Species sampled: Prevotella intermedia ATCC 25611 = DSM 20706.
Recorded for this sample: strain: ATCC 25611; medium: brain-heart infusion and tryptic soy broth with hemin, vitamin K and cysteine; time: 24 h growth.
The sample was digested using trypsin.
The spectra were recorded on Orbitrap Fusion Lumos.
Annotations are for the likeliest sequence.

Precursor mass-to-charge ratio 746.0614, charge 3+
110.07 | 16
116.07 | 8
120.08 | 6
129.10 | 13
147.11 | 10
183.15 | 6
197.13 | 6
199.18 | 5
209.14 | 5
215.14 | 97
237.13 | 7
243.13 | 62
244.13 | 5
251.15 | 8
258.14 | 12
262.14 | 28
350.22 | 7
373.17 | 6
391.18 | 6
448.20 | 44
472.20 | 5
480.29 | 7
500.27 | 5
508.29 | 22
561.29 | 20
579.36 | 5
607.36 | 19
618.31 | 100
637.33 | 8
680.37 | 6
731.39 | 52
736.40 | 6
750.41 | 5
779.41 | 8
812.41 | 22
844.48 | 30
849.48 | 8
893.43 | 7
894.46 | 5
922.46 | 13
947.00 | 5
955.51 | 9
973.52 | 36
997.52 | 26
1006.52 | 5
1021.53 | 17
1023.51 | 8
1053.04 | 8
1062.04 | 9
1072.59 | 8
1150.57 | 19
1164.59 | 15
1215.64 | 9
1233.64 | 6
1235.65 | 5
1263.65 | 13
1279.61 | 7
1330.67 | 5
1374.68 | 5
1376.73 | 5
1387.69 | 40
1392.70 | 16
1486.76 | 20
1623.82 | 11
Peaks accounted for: 110.07 is imm. H; 129.10 is y1-H2O; 147.11 is y1; 209.14 is int(HV-CO); 215.14 is a2; 237.13 is int(HV); 243.13 is b2; 244.13 is y2-H2O; 251.15 is int(IH); 258.14 is int(TGV); 262.14 is y2; 350.22 is int(VIH); 373.17 is y3-H2O; 391.18 is y3; 448.20 is y4; 500.27 is b5; 561.29 is y5; 618.31 is y6; 731.39 is y7; 750.41 is b7; 812.41 is y15^2; 844.48 is y8; 849.48 is b8; 947.00 is y18^2; 955.51 is y9-H2O; 973.52 is y9; 997.52 is y19^2; 1021.53 is b10; 1053.04 is y20-H2O^2; 1062.04 is y20^2; 1072.59 is y10; 1164.59 is b11; 1215.64 is y11; 1235.65 is a12; 1263.65 is b12; 1330.67 is y12; 1374.68 is b13-H2O; 1387.69 is y13; 1392.70 is b13; 1486.76 is y14; 1623.82 is y15
Candidate peptides: {"IETGVIHVGDE[Methyl]VELLGLGEDK": "highly likely, 90%"}
PTMs: methylation on E11; Chemical formula: C98H162N24O35; Calculated mass: 2235.1634 Da; Precursor mass error: -0.5 ppm; Intensity explained: 81%; Bonds covered: 19 of 20; Organism: Prevotella intermedia; Measured neutral mass: 2235.162 Da